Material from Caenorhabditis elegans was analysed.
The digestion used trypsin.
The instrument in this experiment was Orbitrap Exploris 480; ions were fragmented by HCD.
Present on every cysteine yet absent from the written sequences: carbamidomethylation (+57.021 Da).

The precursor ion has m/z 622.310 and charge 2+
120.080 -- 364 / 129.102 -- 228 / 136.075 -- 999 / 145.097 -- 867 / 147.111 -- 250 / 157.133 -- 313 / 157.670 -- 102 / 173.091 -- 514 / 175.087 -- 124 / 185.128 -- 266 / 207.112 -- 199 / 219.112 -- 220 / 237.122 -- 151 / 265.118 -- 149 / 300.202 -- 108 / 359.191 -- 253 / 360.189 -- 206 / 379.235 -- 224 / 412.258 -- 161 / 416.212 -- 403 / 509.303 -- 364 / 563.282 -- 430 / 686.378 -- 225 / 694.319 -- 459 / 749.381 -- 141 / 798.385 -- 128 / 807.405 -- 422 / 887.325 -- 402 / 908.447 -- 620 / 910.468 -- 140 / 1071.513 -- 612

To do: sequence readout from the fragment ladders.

The neutral mass of the precursor (m/z 622.310, 2+) is 1242.605 Da.

Reading from the C-terminal end, the y series starts at water plus a proton (19.018):
y1 147.111: +128.093 = K
y3 359.191: +212.080 = a gap that could be D + P
y4 416.212: +57.021 = G
y5 563.282: +147.070 = F
y6 694.319: +131.037 = M
y7 807.405: +113.086 = L/I
y8 908.447: +101.042 = T
y9 1071.513: +163.066 = Y
Difference between MH+ and the last y ion: 172.10 = a gap that could be A + T

From these steps alone: [172.10]YTLMFG[212.080]K. L stands for leucine or isoleucine, which have the same mass.

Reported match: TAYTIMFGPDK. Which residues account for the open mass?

172.10 = TA (calculated 172.085)
212.080 = PD (calculated 212.080)
Calculated mass 1242.595 Da; observed 1242.605 Da.

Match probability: 90%
Peak annotations: 120.080 is F immonium; 129.102 is y1-H2O; 136.075 is Y immonium; 145.097 is a2; 147.111 is y1; 173.091 is b2; 237.122 is int. YT-CO; 265.118 is int. YT; 359.191 is y3; 416.212 is y4; 563.282 is y5; 694.319 is y6; 807.405 is y7; 908.447 is y8; 1071.513 is y9